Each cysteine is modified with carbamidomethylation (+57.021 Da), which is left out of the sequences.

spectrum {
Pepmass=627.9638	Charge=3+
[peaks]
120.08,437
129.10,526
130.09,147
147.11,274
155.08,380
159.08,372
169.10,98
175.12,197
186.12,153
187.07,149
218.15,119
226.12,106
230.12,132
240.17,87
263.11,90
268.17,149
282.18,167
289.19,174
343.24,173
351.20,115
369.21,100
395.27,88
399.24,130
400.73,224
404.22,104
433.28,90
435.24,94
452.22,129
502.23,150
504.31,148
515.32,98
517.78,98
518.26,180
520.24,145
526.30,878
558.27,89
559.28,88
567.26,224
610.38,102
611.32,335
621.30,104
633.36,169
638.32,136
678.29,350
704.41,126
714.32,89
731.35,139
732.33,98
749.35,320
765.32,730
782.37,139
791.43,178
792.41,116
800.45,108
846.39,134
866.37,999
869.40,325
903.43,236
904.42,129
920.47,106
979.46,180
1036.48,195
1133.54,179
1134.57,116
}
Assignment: FDKETQPGLTSCNDAAK
ID confidence: secure, 99%
Alternative assignments: none close
Molecular formula: C78H124N22O30S
Monoisotopic mass: 1880.8574 Da
Precursor error: +6.4 ppm
Intensity explained: 60%
Bond coverage: 14 of 16
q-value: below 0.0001
Precursor neutral mass: 1880.870 Da
Fragment matches:
F immonium 120.08
y1-18 129.10
y1-17 130.09
y1 147.11
PG internal 155.08
DA-28 internal 159.08
DA internal 187.07
y2 218.15
QP internal 226.12
TQ internal 230.12
b2 263.11
PGL internal 268.17
y3 289.19
PGLT internal 369.21
y4 404.22
b8^2 452.22
b4-18 502.23
y5 518.26
b4 520.24
y11-18^2 558.27
b10^2 559.28
y11^2 567.26
b5 621.30
y6 678.29
b6-18 731.35
b6-17 732.33
b6 749.35
y7 765.32
y8 866.37
b8 903.43
y9 979.46
y10 1036.48
y11 1133.54

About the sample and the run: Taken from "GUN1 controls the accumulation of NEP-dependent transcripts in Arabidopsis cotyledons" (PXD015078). Source species: Arabidopsis thaliana. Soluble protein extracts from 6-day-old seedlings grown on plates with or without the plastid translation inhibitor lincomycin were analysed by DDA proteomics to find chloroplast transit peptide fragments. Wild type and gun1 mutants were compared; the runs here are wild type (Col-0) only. Enzyme: trypsin. Data were collected on Q Exactive.